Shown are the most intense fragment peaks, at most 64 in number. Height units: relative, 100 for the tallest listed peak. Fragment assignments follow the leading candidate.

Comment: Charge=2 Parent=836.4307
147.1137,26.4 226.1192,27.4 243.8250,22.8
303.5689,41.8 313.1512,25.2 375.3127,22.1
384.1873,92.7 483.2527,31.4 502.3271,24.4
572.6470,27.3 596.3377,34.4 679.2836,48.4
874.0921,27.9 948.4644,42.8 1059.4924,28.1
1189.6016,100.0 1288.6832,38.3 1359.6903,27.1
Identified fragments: y1 = 147.1137, y6 = 679.2836, y9 = 948.4644, y11 = 1189.6016, y12 = 1288.6832, y13 = 1359.6903, b3 = 313.1512, b4 = 384.1873, b5 = 483.2527, b6 = 596.3377, y10-NH3 = 1059.4924, internal-PQ = 226.1192
Best hit: SPQAVLQLGVSNEDSK
Probability: 90%
Alternative assignments: none found
Molecular formula: C70H118N20O27; Theoretical neutral mass: 1670.8475 Da; Error: -0.4 ppm; Intensity explained: 76%; Bonds covered: 7 of 15; From protein: COMM domain containing 10 (COMMD10, A4FUB5); Residues: 155-170

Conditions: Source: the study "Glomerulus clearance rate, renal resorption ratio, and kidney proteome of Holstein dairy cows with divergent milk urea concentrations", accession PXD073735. Biological source: Bos taurus. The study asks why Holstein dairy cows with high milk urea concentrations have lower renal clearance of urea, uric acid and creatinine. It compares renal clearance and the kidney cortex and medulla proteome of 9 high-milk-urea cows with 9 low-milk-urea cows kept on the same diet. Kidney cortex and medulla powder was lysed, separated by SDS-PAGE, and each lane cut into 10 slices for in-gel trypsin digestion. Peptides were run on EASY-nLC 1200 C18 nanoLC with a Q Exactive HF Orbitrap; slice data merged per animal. Digestion enzyme: trypsin. Spectrometer: Q Exactive HF.